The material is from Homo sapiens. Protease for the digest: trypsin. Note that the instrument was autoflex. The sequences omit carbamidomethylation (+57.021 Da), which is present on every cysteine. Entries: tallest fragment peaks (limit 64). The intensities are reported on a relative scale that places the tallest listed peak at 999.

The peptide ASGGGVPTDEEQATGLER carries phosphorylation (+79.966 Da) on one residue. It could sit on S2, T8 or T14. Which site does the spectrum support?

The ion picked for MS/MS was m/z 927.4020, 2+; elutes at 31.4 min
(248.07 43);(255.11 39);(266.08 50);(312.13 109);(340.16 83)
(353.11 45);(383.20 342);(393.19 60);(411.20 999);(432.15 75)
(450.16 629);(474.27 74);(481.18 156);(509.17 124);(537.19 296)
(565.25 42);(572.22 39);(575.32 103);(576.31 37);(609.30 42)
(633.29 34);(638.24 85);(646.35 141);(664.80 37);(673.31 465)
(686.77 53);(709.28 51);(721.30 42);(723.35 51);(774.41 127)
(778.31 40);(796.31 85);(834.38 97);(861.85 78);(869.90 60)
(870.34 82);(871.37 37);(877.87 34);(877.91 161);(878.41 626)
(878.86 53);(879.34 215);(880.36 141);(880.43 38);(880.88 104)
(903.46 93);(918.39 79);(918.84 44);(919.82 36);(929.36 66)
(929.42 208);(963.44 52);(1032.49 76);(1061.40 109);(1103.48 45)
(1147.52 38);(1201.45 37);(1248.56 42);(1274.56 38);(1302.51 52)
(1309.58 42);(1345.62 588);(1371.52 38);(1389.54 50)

The assignment to S2 agrees with b6 at 509.17, y12 2+ at 673.31 and y12 at 1345.62, while the assignment to T8 does not. Localization to S2 is in line with y6 at 646.35, y12 2+ at 673.31 and y12 at 1345.62; localization to T14 is not. AS[Phospho]GGGVPTDEEQATGLER, with S2 as the site.

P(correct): 99%
Labelled peaks:
* 255.11 = b4-H3PO4
* 312.13 = b5-H3PO4
* 411.20 = b6-H3PO4
* 474.27 = y4
* 481.18 = a6
* 509.17 = b6
* 565.25 = y10-H2O 2+
* 572.22 = PTDEE internal
* 575.32 = y5
* 609.30 = b8-H3PO4
* 646.35 = y6
* 664.80 = y12-NH3 2+
* 673.31 = y12 2+
* 774.41 = y7
* 878.41 = prec-H3PO4 2+
* 903.46 = y8
* 918.39 = prec-H2O 2+
* 1032.49 = y9
* 1147.52 = y10
* 1248.56 = y11
* 1345.62 = y12